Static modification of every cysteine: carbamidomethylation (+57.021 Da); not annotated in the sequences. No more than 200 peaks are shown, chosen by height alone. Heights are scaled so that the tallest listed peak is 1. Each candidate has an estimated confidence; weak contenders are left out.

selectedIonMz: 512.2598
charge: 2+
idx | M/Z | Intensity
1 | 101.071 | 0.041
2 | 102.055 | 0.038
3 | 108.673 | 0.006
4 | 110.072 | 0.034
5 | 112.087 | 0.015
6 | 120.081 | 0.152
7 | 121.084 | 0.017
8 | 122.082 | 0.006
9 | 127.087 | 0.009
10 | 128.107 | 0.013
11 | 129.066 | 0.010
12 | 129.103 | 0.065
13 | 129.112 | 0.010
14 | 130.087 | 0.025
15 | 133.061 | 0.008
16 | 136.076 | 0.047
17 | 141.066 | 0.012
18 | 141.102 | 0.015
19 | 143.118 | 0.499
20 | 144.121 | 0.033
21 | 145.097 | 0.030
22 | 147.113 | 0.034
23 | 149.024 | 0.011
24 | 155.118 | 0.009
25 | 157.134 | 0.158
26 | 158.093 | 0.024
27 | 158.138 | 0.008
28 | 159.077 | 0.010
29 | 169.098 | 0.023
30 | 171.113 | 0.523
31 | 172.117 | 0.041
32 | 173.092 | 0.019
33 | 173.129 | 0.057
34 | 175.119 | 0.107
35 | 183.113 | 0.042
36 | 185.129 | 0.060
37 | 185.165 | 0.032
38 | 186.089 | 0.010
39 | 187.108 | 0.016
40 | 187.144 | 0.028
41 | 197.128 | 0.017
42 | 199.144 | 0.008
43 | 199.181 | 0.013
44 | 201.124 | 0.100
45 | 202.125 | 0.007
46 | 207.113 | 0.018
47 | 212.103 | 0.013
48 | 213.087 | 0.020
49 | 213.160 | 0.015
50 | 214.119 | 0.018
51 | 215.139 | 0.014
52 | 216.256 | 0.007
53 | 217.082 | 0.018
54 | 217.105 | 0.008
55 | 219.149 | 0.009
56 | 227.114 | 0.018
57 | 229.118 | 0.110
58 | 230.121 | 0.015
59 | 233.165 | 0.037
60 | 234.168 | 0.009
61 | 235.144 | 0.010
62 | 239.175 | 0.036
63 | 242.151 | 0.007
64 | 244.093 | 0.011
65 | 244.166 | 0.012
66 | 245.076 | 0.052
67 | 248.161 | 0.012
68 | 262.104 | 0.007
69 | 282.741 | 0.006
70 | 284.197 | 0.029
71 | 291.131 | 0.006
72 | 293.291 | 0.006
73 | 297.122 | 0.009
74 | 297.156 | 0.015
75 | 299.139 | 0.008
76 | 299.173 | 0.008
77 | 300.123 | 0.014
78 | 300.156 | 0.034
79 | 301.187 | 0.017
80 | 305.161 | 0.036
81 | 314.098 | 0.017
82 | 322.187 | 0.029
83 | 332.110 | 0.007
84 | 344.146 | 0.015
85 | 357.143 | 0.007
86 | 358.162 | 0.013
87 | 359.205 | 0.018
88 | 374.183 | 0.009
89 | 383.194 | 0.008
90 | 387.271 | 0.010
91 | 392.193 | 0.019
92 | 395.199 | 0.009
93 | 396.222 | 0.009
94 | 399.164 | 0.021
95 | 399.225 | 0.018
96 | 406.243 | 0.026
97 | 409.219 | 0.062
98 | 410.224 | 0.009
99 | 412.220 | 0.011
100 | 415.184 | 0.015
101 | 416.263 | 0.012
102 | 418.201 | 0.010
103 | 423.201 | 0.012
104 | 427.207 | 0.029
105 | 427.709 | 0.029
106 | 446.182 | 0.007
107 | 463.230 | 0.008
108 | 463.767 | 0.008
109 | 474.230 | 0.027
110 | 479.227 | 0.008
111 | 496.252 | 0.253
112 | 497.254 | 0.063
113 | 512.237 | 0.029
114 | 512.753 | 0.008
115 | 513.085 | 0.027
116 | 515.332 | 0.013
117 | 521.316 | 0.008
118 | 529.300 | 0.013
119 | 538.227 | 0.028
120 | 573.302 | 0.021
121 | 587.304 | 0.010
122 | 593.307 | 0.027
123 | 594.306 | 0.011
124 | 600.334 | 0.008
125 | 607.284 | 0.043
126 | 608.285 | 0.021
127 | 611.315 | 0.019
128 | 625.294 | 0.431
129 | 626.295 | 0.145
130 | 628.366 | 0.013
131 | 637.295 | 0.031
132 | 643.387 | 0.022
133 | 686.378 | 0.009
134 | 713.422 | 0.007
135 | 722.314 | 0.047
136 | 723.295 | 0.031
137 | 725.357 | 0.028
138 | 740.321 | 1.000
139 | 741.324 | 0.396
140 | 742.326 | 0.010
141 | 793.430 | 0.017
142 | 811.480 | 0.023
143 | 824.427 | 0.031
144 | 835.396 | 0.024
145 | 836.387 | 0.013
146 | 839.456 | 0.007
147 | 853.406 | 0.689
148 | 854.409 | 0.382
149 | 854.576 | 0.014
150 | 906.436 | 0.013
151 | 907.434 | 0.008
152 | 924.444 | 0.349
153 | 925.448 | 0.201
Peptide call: VAIDESSFR
Conf.: 99%
Modified residues: none
Chemical formula: C44H70N12O16
Mass error: +1.7 ppm
Bond coverage: 8 of 8
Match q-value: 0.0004
Protein match: Transaldolase (tal, Q2SZY3)
Protein positions: 274-282
Species: Burkholderia thailandensis
Measured neutral mass: 1022.505 Da
Order not fixed by the main ion series: none
Matched peaks: 102.055 immonium E | 112.087 immonium R-NH3 | 120.081 immonium F | 121.084 immonium F M+1 | 129.112 immonium R | 143.118 a2 | 144.121 a2 M+1 | 157.134 int AI-CO | 158.093 y1-NH3 | 158.138 int AI-CO M+1 | 171.113 b2 | 172.117 b2 M+1 | 175.119 y1 | 185.129 int AI | 201.124 int ID-CO | 202.125 int ID-CO M+1 | 217.082 int ES | 229.118 int ID | 230.121 int ID M+1 | 245.076 int DE | 284.197 b3 | 300.156 int AID | 305.161 y2-NH3 | 314.098 int DES-H2O | 322.187 y2 | 332.110 int DES | 358.162 int IDE | 392.193 y3-NH3 | 399.225 b4 | 409.219 y3 | 410.224 y3 M+1 | 418.201 y7-H2O 2+ | 427.207 y7 2+ | 427.709 y7 2+ M+1 | 479.227 y4-NH3 | 496.252 y4 | 497.254 y4 M+1 | 607.284 y5-H2O | 608.285 y5-H2O M+1 | 625.294 y5 | 626.295 y5 M+1 | 722.314 y6-H2O | 723.295 y6-NH3 | 740.321 y6 | 741.324 y6 M+1 | 742.326 y6 M+2 | 835.396 y7-H2O | 836.387 y7-NH3 | 853.406 y7 | 854.409 y7 M+1 | 906.436 y8-H2O | 907.434 y8-H2O M+1 | 924.444 y8 | 925.448 y8 M+1

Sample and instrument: Species in the dataset: Homo sapiens and Burkholderia thailandensis. Sample conditions: extract: total lysate (input); fraction: gel band 10. Digestion: trypsin. Spectrometer: Q Exactive.